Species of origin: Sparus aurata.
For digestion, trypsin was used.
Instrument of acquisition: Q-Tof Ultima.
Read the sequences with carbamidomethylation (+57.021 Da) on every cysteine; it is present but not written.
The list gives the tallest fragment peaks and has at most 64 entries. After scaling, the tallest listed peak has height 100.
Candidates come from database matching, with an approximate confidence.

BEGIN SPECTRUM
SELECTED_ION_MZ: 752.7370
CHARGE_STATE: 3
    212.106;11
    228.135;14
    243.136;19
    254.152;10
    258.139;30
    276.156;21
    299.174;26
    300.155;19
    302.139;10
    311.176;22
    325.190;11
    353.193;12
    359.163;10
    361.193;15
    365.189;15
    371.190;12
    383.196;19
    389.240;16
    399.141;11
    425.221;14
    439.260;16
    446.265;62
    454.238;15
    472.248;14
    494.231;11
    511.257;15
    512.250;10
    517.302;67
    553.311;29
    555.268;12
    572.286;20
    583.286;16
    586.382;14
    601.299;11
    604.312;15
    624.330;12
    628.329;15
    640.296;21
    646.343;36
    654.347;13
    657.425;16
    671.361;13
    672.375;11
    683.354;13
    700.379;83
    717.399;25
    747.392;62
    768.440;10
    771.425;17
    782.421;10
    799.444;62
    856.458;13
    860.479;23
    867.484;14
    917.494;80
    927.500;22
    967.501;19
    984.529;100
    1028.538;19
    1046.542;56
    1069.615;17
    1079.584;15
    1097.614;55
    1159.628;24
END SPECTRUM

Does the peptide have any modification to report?
No, none.

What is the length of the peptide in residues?
Length: 21 residues.

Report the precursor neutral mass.
2255.189 Da, which is the difference m/z − 1.00728 multiplied by 3.

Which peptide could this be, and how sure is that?
KPNVNFVQGLIEGLTEAGLEK - 99%

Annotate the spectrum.
228.135 int. VQ, 243.136 int. IE, 276.156 y2, 299.174 int. QGL, 300.155 int. IEG, 365.189 y7-H2O²⁺, 389.240 y3, 446.265 y4, 517.302 y5, 553.311 b5, 572.286 int. PNVNF, 628.329 y6-H2O, 646.343 y6, 683.354 b6-NH3, 700.379 b6, 747.392 y7, 782.421 b7-NH3, 799.444 b7, 860.479 y8, 917.494 y9, 927.500 b8, 967.501 b9-NH3, 984.529 b9, 1028.538 y10-H2O, 1046.542 y10, 1069.615 a10, 1097.614 b10, 1159.628 y11

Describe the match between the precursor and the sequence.
Calculated m/z 752.7460 implies an error of -11.9 ppm.

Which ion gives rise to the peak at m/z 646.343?
At m/z 646.343 the ion is y6, which denotes the last 6 residues (EAGLEK), charge 1+.